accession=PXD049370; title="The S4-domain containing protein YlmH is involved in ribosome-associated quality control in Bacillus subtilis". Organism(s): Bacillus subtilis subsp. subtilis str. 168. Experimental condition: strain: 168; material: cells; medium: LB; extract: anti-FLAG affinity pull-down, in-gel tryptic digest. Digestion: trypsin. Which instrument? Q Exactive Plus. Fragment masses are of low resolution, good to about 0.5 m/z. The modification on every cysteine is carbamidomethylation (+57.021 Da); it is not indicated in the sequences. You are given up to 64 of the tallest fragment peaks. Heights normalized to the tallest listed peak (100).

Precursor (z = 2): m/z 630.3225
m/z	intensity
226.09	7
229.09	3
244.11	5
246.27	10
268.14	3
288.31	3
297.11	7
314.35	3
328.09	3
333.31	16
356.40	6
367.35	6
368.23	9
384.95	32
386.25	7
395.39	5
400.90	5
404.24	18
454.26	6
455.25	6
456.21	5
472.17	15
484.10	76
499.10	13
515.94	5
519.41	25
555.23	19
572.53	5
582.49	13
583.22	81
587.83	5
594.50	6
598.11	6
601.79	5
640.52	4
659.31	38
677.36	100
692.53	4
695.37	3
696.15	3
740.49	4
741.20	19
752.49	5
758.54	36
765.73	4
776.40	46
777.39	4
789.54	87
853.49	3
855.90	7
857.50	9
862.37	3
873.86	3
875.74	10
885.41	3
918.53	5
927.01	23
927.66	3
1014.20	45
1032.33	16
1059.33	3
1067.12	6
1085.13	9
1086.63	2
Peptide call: [Formyl]-GIWVVGTDASAR (90%)
Calculated monoisotopic mass: 1258.6306 Da
Precursor error: -0.1 ppm
Share of listed intensity explained: 54%
Backbone bonds with an ion: 8 of 11
Protein match: Putative TrmH family tRNA/rRNA methyltransferase YacO (yacO, Q06753)
Location: 170-181
Taxon: Bacillus subtilis
Measured neutral mass: 1258.630 Da
Residues whose order the peaks leave open: I2-W3, G6-T7, A11-R12
Fragment ions: y7 at 677.36; b5 at 583.22; b4 at 484.10; y8 at 776.40; b10 at 1014.20; b3 at 384.95; y5 at 519.41; a5 at 555.23; b7 at 741.20; y4 at 404.24; y3 at 333.31; y2 at 246.27; y9-H2O at 857.50; y4-H2O at 386.25; y11(2+) at 587.83; y8+i at 777.39; y2-NH3 at 229.09